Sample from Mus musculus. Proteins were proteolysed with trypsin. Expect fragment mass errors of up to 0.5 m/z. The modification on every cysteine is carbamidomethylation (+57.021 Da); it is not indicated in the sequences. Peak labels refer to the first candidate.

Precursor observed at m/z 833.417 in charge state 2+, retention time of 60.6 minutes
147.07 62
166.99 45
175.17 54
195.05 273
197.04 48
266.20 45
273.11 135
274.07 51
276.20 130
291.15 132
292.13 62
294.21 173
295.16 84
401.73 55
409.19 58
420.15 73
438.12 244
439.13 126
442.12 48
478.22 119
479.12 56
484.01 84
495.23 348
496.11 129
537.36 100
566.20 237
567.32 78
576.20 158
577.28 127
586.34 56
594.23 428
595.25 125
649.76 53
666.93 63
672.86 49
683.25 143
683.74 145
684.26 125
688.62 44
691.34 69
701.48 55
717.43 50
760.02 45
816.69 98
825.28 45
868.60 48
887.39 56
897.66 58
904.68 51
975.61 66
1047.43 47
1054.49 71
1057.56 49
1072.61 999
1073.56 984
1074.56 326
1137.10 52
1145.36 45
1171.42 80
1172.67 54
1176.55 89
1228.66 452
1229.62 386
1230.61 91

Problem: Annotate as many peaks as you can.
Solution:
175.17 → y1
1072.61 → y11
586.34 → y12^2
1228.66 → y13
683.25 → y14^2
438.12 → b3
495.23 → b4
594.23 → b5
1054.49 → y11-H2O
420.15 → b3-H2O
478.22 → b4-NH3
273.11 → a2
566.20 → a5
576.20 → b5-H2O or y6
496.11 → b4 M+1
595.25 → b5 M+1
1229.62 → y13 M+1

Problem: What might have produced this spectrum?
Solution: NWHGVPGKVDAAMAGR - confident

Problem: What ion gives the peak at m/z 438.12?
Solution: The peak at m/z 438.12 comes from b3, that is, the first 3 residues (NWH), charge 1+.